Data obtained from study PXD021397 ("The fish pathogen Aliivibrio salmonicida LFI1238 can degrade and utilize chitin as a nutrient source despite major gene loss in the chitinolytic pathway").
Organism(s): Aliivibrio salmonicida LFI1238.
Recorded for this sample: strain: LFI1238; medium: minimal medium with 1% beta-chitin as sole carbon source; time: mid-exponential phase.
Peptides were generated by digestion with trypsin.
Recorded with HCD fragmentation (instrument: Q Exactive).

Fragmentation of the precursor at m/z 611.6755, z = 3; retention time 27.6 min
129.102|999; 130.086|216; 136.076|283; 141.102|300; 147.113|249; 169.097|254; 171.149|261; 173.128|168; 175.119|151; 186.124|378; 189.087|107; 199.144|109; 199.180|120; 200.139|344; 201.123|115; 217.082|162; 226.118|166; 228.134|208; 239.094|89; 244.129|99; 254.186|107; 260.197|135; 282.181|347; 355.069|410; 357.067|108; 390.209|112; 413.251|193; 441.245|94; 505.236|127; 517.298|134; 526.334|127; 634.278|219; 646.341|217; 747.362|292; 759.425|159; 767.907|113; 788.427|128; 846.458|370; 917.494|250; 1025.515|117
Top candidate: (cam)-LKNIFDKASIEEQLK, 60% / LK(cam)NIFDKASIEEQLK, 10% / something unlisted, 30%
Neutral mass: 1832.005 Da
Annotated peaks (best match):
129.102  y1-H2O
130.086  y1-NH3
141.102  b2-H2O(2+)
147.113  y1
260.197  y2
282.181  b2-NH3
413.251  b3
517.298  y4
526.334  b4
646.341  y5
759.425  y6
767.907  y13(2+)
788.427  b6
846.458  y7
917.494  y8